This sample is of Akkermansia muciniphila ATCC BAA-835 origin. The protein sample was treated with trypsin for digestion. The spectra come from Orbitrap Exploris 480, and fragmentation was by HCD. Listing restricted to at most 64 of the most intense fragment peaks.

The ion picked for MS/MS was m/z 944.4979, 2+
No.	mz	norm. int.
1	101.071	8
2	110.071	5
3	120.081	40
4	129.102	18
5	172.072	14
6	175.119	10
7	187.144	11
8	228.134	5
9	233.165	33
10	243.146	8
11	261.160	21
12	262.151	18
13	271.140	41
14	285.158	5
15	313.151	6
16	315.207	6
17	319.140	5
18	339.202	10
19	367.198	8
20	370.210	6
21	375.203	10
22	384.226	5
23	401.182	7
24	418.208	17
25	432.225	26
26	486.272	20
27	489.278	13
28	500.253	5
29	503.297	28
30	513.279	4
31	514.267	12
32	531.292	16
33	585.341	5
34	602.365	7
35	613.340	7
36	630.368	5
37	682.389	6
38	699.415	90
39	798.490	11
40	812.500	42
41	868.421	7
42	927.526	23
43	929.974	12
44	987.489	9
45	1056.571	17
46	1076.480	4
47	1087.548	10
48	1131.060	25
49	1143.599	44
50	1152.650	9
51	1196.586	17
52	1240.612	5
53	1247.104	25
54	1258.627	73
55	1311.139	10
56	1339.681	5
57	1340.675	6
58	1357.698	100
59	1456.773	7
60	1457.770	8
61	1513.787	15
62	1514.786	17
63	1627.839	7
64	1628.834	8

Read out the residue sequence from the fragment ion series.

For precursor m/z 944.4979 and charge 2+: neutral mass 1886.981 Da.

The y ladder begins at 19.018 (water plus a proton) and is read from the C-terminus:
y1 175.119: +156.101 = R
y2 262.151: +87.032 = S
y4 489.278: +227.127 = perhaps A + R, or L/I + N, or Q + V (order unknown)
y5 602.365: +113.087 = L/I
y6 699.415: +97.050 = P
y7 812.500: +113.085 = L/I
y8 927.526: +115.026 = D
y9 1056.571: +129.045 = E
y10 1143.599: +87.028 = S
y11 1258.627: +115.028 = D
y12 1357.698: +99.071 = V
y13 1456.773: +99.075 = V
y14 1513.787: +57.014 = G
y15 1627.839: +114.052 = N
Delta mass, final y ion to intact peptide (MH+): 260.15 = perhaps F + L/I (order unknown)

b ladder (N-terminus first), start = proton (1.007):
b2 261.160: +260.153 = perhaps F + L/I (order unknown)
b3 375.203: +114.043 = N
b4 432.225: +57.022 = G
b5 531.292: +99.067 = V
b? 1076.480: +545.188 = an unresolved gap

These steps get as far as [gap 260.153]NGVVDSEDLPL[gap 227.127]SR, leaving the gaps open. I and L are not distinguished.

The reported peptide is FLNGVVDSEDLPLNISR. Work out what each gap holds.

FL accounts for the 260.153 gap (calc. 260.152).
NI accounts for the 227.127 gap (calc. 227.127).
Calculated mass 1886.974 Da; observed 1886.981 Da.

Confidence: 99%
Marked peaks:
ion	m/z
immonium F	120.081
int(NG)	172.072
y1	175.119
int(LN)	228.134
a2	233.165
b2	261.160
y2	262.151
int(NGV)	271.140
int(LNG)	285.158
int(NGVV)	370.210
b3	375.203
int(LNGV)	384.226
b4	432.225
y4	489.278
a5	503.297
b5-H2O	513.279
b5-NH3	514.267
b5	531.292
y5-NH3	585.341
y5	602.365
b6-NH3	613.340
y6-NH3	682.389
y6	699.415
y7	812.500
y8	927.526
y9	1056.571
b10	1076.480
y10	1143.599
y11-H2O	1240.612
y11	1258.627
y12-H2O	1339.681
y12-NH3	1340.675
y12	1357.698
y13	1456.773
y13 isotope	1457.770
y14	1513.787
y14 isotope	1514.786
y15	1627.839
y15 isotope	1628.834